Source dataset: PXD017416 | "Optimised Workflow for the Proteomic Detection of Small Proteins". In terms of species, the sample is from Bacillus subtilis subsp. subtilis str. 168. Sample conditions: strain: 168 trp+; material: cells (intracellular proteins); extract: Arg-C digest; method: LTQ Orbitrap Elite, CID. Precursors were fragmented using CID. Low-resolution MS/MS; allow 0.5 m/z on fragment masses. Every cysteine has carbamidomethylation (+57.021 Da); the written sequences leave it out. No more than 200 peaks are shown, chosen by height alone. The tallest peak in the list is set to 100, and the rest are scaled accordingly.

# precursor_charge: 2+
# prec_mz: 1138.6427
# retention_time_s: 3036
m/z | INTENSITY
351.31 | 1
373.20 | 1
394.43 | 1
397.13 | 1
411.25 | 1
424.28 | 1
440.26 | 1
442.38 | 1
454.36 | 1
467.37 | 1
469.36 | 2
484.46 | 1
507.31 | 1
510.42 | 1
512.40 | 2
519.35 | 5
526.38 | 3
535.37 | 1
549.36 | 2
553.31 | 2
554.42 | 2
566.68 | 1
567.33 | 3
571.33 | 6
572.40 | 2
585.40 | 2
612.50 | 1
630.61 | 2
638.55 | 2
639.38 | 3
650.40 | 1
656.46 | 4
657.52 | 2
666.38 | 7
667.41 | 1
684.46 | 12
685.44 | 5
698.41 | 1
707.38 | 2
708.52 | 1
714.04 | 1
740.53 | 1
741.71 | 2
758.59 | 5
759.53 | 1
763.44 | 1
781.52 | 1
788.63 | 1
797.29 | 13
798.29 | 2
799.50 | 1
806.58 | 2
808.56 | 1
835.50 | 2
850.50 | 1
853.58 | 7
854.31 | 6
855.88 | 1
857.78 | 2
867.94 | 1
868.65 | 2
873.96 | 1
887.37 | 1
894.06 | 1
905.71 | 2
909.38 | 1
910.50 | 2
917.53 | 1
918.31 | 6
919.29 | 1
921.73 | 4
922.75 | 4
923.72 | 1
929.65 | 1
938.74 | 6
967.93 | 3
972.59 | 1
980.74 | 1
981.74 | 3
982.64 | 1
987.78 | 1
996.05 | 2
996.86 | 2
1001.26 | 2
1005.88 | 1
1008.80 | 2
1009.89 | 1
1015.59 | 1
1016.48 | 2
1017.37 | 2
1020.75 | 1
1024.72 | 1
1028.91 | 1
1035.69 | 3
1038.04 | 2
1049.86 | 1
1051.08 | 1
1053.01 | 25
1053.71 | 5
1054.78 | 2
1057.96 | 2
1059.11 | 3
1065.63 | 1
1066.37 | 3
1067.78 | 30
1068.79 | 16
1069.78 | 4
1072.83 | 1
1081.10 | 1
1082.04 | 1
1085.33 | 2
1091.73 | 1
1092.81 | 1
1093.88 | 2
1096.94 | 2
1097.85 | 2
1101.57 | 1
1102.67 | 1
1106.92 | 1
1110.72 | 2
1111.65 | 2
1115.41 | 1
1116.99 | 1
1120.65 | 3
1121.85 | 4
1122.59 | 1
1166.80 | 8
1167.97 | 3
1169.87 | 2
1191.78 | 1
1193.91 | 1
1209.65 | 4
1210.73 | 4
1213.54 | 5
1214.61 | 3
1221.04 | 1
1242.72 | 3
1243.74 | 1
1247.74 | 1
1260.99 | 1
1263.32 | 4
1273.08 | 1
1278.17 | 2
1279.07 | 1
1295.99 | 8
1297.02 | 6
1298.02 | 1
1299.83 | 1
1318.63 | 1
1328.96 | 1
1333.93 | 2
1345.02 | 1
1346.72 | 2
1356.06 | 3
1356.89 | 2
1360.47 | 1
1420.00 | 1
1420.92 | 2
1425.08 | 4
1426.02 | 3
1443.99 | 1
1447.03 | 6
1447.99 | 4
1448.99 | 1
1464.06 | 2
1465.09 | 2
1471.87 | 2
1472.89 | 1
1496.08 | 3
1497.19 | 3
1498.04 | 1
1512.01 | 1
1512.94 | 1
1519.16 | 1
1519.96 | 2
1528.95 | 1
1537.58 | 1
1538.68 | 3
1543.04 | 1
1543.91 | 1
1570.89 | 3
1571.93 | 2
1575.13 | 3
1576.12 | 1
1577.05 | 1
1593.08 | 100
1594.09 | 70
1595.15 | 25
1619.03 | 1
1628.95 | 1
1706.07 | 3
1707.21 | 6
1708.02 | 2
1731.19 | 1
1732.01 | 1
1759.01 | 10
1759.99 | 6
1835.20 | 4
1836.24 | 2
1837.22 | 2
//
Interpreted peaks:
553.31 b6-H2O
571.33 b6
572.40 b6 13C
656.46 a7
666.38 b7-H2O
667.41 b7-H2O 13C
684.46 b7
685.44 b7 13C
758.59 y6
759.53 y6 13C
797.29 y14^2
853.58 y15^2
918.31 y16^2
1053.01 y19^2
1067.78 y9
1068.79 y9 13C
1166.80 y10
1167.97 y10 13C
1209.65 b12
1295.99 y11
1297.02 y11 13C
1496.08 y13
1497.19 y13 13C
1593.08 y14
1594.09 y14 13C
1706.07 y15
1835.20 y16
1836.24 y16 13C
Possible peptides:
* GDLGVEIPAEEVPLVQKELIK - very high, 99%
Elemental formula: C103H174N24O33
Calculated monoisotopic mass: 2275.2675 Da
Share of listed intensity explained: 50%
Organism: Bacillus subtilis
Precursor neutral mass: 2275.271 Da